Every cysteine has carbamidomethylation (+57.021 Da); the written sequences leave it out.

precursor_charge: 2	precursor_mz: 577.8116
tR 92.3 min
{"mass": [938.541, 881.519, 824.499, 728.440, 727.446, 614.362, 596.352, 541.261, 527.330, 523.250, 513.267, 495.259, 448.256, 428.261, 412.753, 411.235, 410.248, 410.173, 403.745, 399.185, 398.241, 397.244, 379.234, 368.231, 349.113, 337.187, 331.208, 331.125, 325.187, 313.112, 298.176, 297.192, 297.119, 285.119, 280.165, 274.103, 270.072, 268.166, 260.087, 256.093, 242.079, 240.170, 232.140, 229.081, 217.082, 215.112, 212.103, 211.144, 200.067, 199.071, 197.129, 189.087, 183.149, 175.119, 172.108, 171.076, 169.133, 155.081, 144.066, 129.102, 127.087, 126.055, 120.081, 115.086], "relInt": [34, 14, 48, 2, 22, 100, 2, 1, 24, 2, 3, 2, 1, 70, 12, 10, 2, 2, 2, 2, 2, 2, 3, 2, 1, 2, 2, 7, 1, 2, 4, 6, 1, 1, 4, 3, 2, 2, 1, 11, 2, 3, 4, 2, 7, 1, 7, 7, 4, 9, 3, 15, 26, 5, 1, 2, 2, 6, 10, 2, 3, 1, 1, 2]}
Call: DTGGPISVPVGR - 0.99
PTMs: none
Explained intensity: 89%
Backbone bonds with an ion: 10 of 11
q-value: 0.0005
Source protein: ATP synthase subunit beta, mitochondrial (ATP2, P00830)
Position in protein: 111-122
Organism: Saccharomyces cerevisiae
Residues the ladder does not order: D1-T2
Ion assignments: 614.36 (y(6)+); 428.26 (y(4)+); 824.50 (y(8)+); 938.54 (y(10)+); 183.15 (PI-CO internal); 527.33 (y(5)+); 727.45 (y(7)+); 189.09 (a(2)+); 881.52 (y(9)+); 412.75 (y(8)++); 256.09 (b(3)-H2O+); 411.24 (y(4)-NH3+); 199.07 (b(2)-H2O+); 217.08 (b(2)+); 331.13 (b(4)+); 211.14 (PI internal); 212.10 (GGP internal); 155.08 (GP internal); 175.12 (y(1)+); 298.18 (PIS internal); 232.14 (y(2)+); 280.17 (PIS-H2O internal); 127.09 (GP-CO internal); 197.13 (VP internal); 513.27 (a(6)+); 274.10 (b(3)+); 313.11 (b(4)-H2O+); 410.25 (y(4)-H2O+); 268.17 (GPI internal); 403.75 (y(8)-H2O++); 169.13 (VP-CO internal); 523.25 (b(6)-H2O+); 596.35 (y(6)-H2O+); 331.21 (y(3)+); 397.24 (PISV internal); 215.11 (y(2)-NH3+); 325.19 (GGPI internal); 541.26 (b(6)+)

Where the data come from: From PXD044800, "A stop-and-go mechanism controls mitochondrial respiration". Source species: Saccharomyces cerevisiae. Conditions of this sample: material: mitochondria. Proteolytic enzyme: trypsin. Analysis was carried out on Orbitrap Exploris 480.